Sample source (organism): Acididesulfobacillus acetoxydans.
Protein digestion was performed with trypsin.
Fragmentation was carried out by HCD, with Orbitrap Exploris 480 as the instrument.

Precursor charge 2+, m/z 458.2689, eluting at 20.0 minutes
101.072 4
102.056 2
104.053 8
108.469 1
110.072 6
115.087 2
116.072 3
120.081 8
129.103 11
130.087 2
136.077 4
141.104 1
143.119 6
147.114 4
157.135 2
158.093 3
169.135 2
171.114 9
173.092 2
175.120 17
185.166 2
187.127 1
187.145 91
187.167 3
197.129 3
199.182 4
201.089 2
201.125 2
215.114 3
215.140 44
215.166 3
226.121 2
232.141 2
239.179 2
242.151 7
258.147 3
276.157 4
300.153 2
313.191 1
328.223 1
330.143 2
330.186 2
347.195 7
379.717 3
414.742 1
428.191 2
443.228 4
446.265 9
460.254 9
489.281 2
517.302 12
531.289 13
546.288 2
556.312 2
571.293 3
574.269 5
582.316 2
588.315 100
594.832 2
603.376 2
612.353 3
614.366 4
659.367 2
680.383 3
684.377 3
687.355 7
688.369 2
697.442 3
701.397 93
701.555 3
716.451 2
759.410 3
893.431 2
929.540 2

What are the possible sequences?
TLIGAIGDR (confidence 0.99)

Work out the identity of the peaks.
175.120 = y1, 460.254 = y4, 531.289 = y5, 588.315 = y6, 701.397 = y7, 215.140 = b2, 328.223 = b3, 158.093 = y1-NH3, 330.143 = y3-NH3, 443.228 = y4-NH3, 684.377 = y7-NH3, 197.129 = b2-H2O, 187.145 = a2, 143.119 = int(IG-CO), 171.114 = int(IG), 242.151 = int(IGA)
Likely also present: MNKAELVAAVAEK (3+, m/z 458.59): 147.114 = y1, 276.157 = y2, 347.195 = y3, 446.265 = y4, 517.302 = y5, 574.269 = b5, 687.355 = b6, 929.540 = y9